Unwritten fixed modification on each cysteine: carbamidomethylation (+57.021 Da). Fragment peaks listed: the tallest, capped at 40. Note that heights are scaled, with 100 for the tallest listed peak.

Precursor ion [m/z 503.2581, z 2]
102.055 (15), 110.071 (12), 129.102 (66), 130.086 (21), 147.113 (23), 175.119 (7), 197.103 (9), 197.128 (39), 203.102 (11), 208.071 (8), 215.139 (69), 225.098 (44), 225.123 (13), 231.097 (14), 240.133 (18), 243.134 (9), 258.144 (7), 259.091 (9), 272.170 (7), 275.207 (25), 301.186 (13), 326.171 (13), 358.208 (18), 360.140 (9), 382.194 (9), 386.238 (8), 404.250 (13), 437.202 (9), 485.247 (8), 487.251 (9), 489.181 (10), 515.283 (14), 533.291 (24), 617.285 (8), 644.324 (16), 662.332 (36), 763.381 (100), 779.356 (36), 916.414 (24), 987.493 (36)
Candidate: ELTEEEKK, probability 99%
Modifications: none | Chemical formula: C42H72N10O18 | Monoisotopic mass: 1004.5026 Da | Mass error: -1.0 ppm | Bonds covered: 6 of 7 | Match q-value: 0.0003 | Protein's organism: Mus musculus | Measured neutral mass: 1004.502 Da | Stretches of unproven order: E1-L2
Labelled peaks: 102.055 (a1) | 129.102 (y1-H2O) | 130.086 (y1-NH3) | 147.113 (y1) | 203.102 (int(TE-CO)) | 215.139 (a2) | 225.123 (b2-H2O) | 231.097 (int(TE)) | 243.134 (b2) | 258.144 (y4-H2O 2+) | 259.091 (int(EE)) | 275.207 (y2) | 326.171 (b3-H2O) | 360.140 (int(TEE)) | 382.194 (y6 2+) | 386.238 (y3-H2O) | 404.250 (y3) | 489.181 (int(TEEE)) | 515.283 (y4-H2O) | 533.291 (y4) | 644.324 (y5-H2O) | 662.332 (y5) | 763.381 (y6)
Probable second peptide in the scan: SHYEEGPGK [z=2] - 225.098 (b2) | 301.186 (y3) | 358.208 (y4) | 487.251 (y5) | 779.356 (y7) | 916.414 (y8)

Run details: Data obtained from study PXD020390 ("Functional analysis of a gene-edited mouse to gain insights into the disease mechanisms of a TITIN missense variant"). Source organism: Mus musculus. Enzyme used for proteolysis: trypsin. These spectra were measured on Q Exactive.